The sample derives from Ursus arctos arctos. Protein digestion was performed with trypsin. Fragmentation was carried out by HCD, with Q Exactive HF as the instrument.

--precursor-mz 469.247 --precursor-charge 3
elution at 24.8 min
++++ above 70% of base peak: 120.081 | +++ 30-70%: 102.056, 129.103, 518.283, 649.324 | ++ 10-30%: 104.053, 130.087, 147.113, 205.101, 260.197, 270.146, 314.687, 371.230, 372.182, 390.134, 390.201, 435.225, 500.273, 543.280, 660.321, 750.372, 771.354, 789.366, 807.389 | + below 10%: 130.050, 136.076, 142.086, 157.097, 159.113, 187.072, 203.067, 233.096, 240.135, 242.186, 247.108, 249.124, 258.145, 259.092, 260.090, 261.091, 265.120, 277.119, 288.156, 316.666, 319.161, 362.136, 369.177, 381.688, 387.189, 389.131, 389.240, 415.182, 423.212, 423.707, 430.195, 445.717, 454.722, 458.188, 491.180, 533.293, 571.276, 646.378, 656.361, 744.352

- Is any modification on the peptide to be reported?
  Yes, record deamidation on N4.

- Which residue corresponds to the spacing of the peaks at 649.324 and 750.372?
  The spacing comes out at 101.048. That corresponds to threonine (T), residue mass 101.048.

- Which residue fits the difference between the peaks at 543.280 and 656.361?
  The step is 113.081; leucine or isoleucine (L/I) has residue mass 113.084 and matches it.

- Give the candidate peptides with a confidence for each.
  LKEN[Deamidated]GLTMEELK (confidence 90%)

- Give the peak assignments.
  147.113 (y1) | 260.197 (y2) | 389.240 (y3) | 518.283 (y4) | 649.324 (y5) | 750.372 (y6) | 242.186 (b2) | 371.230 (b3) | 543.280 (b5) | 656.361 (b6) | 129.103 (y1-18) | 130.087 (y1-17) | 500.273 (y4-18) | 362.136 (internal-TME) | 387.189 (internal-N[Deamidated]GLT) | 390.134 (internal-MEE) | 415.182 (internal-EN[Deamidated]GL) | 430.195 (internal-KEN[Deamidated]G) | 491.180 (internal-TMEE) | 102.056 (imm E) | 104.053 (imm M)

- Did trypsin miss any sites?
  The enzyme failed to cut after K2, giving a count of 1.